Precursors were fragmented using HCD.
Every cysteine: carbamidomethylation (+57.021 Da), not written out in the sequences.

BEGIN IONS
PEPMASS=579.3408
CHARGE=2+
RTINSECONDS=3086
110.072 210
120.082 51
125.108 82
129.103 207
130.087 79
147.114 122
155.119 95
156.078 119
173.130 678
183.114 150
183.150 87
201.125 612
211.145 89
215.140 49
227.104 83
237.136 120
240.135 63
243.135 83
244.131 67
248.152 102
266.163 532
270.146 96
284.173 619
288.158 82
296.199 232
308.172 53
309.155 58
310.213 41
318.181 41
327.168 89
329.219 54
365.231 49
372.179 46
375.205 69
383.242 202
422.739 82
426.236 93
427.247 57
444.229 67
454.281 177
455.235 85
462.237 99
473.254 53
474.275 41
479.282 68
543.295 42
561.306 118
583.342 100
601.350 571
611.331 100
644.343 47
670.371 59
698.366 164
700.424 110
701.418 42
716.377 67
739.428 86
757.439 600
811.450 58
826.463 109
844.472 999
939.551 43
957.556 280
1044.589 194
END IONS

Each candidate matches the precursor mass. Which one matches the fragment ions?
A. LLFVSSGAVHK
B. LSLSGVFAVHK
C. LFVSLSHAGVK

B, peptide LSLSGVFAVHK.

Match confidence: almost certain
Fragment matches: 844.472 (y8) | 173.130 (a2) | 284.173 (y2) | 201.125 (b2) | 757.439 (y7) | 601.350 (y5) | 266.163 (y2-H2O) | 957.556 (y9) | 296.199 (b3-H2O) | 110.072 (immonium H) | 129.103 (y1-H2O) | 383.242 (y3) | 1044.589 (y10) | 454.281 (y4) | 183.114 (b2-H2O) | 147.114 (y1) | 237.136 (VH internal) | 700.424 (y6) | 826.463 (y8-H2O) | 270.146 (SLS-H2O internal) | 422.739 (y8²⁺) | 288.158 (SLS internal) | 130.087 (y1-NH3) | 375.205 (GVFA internal) | 479.282 (y9²⁺) | 244.131 (SGV internal) | 308.172 (AVH internal) | 120.082 (immonium F) | 365.231 (y3-H2O) | 939.551 (y9-H2O) | 318.181 (VFA internal)